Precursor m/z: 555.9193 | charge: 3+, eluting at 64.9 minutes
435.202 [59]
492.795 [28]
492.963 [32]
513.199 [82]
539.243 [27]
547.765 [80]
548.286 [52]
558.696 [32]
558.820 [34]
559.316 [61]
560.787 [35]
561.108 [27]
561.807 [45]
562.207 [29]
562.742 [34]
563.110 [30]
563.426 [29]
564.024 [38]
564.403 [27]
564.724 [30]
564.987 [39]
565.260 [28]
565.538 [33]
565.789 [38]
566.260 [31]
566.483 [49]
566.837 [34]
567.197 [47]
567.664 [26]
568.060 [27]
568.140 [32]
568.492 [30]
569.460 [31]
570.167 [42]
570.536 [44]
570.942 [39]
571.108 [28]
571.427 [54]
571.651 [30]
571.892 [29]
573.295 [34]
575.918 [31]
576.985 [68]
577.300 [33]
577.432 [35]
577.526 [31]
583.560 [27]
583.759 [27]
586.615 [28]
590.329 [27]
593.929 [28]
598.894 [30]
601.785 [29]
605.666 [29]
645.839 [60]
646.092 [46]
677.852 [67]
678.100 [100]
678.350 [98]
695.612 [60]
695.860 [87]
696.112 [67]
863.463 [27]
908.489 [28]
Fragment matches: none
Shortlist: no peptide assigned

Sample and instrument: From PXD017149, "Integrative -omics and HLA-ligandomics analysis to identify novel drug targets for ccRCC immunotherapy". The specimen is from Homo sapiens. HLA ligandomics of clear cell renal cell carcinoma tumors, paired non-tumor kidney tissue and benign tissues was used to find tumor-exclusive HLA-presented peptides. These were intersected with ccRCC-enriched pathway genes from transcriptomics to propose immunotherapy targets. Recorded for this sample: material: tumor tissue; clinical group: clear cell renal cell carcinoma; extract: HLA class I peptides (W6/32 immunoprecipitation). The peptides were not produced by a protease digestion step. Run on LTQ Orbitrap, fragmented with CID.